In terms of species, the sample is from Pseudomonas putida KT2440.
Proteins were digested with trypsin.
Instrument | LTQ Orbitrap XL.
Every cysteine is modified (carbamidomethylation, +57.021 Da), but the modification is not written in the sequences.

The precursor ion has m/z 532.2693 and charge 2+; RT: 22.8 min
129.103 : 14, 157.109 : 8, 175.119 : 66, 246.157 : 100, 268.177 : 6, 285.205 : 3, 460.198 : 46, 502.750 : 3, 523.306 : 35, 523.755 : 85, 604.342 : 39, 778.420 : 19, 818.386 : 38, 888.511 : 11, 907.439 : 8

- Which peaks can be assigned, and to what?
  175.119 y1, 246.157 y2, 604.342 y5, 907.439 y8, 460.198 b4, 818.386 b7, 157.109 y1-H2O, 523.755 prec-NH3++

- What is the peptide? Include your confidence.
  1) RMGDKTEAR [0.98]

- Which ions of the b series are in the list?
  b4 and b7.

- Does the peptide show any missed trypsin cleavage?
  No cut occurred after R1 and K5, so the count is 2.

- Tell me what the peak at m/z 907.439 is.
  That's y8 at m/z 907.439, in other words the last 8 residues (MGDKTEAR), charge 1+.

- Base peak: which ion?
  For m/z 246.157, the assignment is y2: the last 2 residues (AR), charge 1+.